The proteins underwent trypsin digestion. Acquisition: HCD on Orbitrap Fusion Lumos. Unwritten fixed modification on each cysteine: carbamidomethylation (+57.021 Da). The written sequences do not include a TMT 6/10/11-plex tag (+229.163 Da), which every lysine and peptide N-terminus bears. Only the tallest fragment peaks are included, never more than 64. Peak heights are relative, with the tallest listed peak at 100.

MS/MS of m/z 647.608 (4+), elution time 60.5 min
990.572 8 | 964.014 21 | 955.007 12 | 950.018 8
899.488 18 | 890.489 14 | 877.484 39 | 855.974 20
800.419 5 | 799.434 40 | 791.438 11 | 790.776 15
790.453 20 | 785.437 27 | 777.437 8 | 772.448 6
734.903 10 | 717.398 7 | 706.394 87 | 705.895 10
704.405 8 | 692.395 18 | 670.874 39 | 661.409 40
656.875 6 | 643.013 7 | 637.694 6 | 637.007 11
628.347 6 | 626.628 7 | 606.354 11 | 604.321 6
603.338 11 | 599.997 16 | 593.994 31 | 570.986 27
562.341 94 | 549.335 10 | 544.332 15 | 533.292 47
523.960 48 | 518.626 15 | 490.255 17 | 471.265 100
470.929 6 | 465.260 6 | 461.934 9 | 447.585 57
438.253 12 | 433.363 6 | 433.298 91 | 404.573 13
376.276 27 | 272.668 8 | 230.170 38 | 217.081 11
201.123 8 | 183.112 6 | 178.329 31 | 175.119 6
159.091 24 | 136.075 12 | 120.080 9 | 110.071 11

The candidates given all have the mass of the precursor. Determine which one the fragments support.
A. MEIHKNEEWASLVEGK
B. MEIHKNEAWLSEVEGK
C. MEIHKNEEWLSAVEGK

MEIHKNEAWLSEVEGK, labeled B. Matched fragment ions of the b and y series: 13 for A, 24 for B and 13 for C.

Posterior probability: 99%
Matched peaks:
* 471.27 = b8^3
* 562.34 = y3
* 433.30 = y2
* 706.39 = b8^2
* 447.59 = b7^3
* 533.29 = b9^3
* 799.43 = b9^2
* 661.41 = y4
* 670.87 = b7^2
* 877.48 = y6
* 230.17 = tag ion
* 376.28 = y1
* 570.99 = b10^3
* 159.09 = immonium W
* 964.01 = b12^2
* 855.97 = b10^2
* 790.45 = y5
* 899.49 = b11^2
* 490.26 = b2
* 600.00 = b11^3
* 544.33 = y3-H2O
* 890.49 = b11-H2O^2
* 404.57 = b6^3
* 955.01 = b12-H2O^2
* 217.08 = int SE
* 603.34 = b3
* 110.07 = immonium H
* 606.35 = b6^2
* 549.34 = b5^2
* 990.57 = y7
* 201.12 = int LS
* 272.67 = y3-H2O^2
* 643.01 = b12^3
* 772.45 = y5-H2O
* 183.11 = int LS-H2O